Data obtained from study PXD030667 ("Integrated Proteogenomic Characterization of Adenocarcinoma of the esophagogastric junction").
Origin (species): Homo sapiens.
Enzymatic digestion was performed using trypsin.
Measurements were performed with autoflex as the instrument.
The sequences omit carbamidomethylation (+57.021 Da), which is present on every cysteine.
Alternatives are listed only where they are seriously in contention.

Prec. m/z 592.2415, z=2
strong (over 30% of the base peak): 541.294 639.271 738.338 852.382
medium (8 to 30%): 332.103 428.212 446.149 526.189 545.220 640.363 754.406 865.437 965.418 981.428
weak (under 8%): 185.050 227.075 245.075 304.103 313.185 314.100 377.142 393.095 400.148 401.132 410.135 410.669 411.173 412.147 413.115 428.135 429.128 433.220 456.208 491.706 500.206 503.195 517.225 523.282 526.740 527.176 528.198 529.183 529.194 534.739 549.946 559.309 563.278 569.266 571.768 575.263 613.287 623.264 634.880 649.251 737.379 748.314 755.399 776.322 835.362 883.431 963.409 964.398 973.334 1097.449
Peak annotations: int DE at 245.075; y3-98 at 313.185; b3-18 at 314.100; b3 at 332.103; b4-18 at 428.135; y4-98 at 428.212; b4-17 at 429.128; b4 at 446.149; a5 at 517.225; y4 at 526.189; b5-17 at 528.198; y5-98 at 541.294; b5 at 545.220; y5 at 639.271; y6-98 at 640.363; y6 at 738.338; y7-98 at 754.406; y7-17 at 835.362; y7 at 852.382; y8-18 at 963.409; y8-17 at 964.398; y8 at 981.428
Putative IDs:
1. SDENVLDS(+79.97)PK (confidence 99%)
Formula: C45H75N12O23P | Calculated monoisotopic mass: 1182.4806 Da | Error: -10.2 ppm | Cleavages seen: 5 of 9 | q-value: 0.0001 | Protein: Bridge-like lipid transfer protein family member 1 (BLTP1, Q2LD37) | Organism: Homo sapiens | Observed mass: 1182.468 Da | Order not shown by the fragments: S1-D2, D7-K10